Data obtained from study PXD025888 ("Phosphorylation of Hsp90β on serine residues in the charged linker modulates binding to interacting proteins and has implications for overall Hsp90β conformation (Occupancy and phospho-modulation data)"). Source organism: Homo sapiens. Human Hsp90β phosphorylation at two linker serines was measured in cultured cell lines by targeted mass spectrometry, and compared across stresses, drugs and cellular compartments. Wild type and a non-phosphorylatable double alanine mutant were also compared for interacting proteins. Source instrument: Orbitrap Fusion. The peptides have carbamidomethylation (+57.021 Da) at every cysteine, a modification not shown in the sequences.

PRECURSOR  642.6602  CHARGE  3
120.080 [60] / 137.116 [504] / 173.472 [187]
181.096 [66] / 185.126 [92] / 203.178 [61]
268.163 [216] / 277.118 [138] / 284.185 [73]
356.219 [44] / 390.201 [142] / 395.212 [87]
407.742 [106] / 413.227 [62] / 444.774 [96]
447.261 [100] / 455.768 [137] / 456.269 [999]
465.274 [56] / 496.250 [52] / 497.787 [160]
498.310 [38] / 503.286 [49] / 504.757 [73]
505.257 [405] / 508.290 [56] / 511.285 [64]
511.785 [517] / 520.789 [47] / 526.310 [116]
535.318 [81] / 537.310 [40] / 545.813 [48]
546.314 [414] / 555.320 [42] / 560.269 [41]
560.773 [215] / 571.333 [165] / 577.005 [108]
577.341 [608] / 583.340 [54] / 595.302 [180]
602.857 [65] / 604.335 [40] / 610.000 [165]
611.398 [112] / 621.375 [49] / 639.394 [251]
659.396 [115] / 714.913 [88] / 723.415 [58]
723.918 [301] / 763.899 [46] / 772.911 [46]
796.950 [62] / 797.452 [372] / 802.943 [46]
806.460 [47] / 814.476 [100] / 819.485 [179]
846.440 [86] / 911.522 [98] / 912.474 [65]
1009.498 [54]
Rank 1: K[Label:13C(6)15N(2)]FELLPT[Phospho]PPLS[Phospho]PSR[Label:13C(6)15N(4)]R[Label:13C(6)15N(4)] (98%)
Modified residues: a heavy SILAC label on K1, phosphorylation on T7, phosphorylation on S11, a heavy SILAC label on R14 and a heavy SILAC label on R15 | Chemical formula: C62[13C]18H134N12[15N]10O27P2 | Precursor error: +0.8 ppm | Protein: Myc proto-oncogene protein (MYC, P01106) | Residues: 67-81 | Organism: Homo sapiens
Assignments:
120.080 [60] "F immonium" / 137.116 [504] "n/a" / 173.472 [187] "n/a"
181.096 [66] "n/a" / 185.126 [92] "y1" / 203.178 [61] "n/a"
268.163 [216] "y4^2" / 277.118 [138] "int. FE" / 284.185 [73] "b2"
356.219 [44] "int. ELL" / 390.201 [142] "int. FEL" / 395.212 [87] "b3-H2O"
407.742 [106] "y7-H3PO4^2" / 413.227 [62] "b3" / 444.774 [96] "n/a"
447.261 [100] "n/a" / 455.768 [137] "n/a" / 456.269 [999] "y8-H3PO4^2"
465.274 [56] "n/a" / 496.250 [52] "y8-H2O^2" / 497.787 [160] "n/a"
498.310 [38] "a4" / 503.286 [49] "int. FELL" / 504.757 [73] "n/a"
505.257 [405] "y8^2" / 508.290 [56] "n/a" / 511.285 [64] "n/a"
511.785 [517] "n/a" / 520.789 [47] "n/a" / 526.310 [116] "b4"
535.318 [81] "y4" / 537.310 [40] "n/a" / 545.813 [48] "n/a"
546.314 [414] "n/a" / 555.320 [42] "n/a" / 560.269 [41] "n/a"
560.773 [215] "n/a" / 571.333 [165] "n/a" / 577.005 [108] "n/a"
577.341 [608] "n/a" / 583.340 [54] "n/a" / 595.302 [180] "y10-H3PO4^2"
602.857 [65] "n/a" / 604.335 [40] "y5-H3PO4" / 610.000 [165] "prec-H3PO4^3"
611.398 [112] "a5" / 621.375 [49] "b5-H2O" / 639.394 [251] "b5"
659.396 [115] "n/a" / 714.913 [88] "n/a" / 723.415 [58] "n/a"
723.918 [301] "n/a" / 763.899 [46] "n/a" / 772.911 [46] "y13-H3PO4^2"
796.950 [62] "n/a" / 797.452 [372] "n/a" / 802.943 [46] "n/a"
806.460 [47] "n/a" / 814.476 [100] "y7-H3PO4" / 819.485 [179] "b7-H3PO4"
846.440 [86] "y14-H3PO4^2" / 911.522 [98] "y8-H3PO4" / 912.474 [65] "n/a"
1009.498 [54] "y8"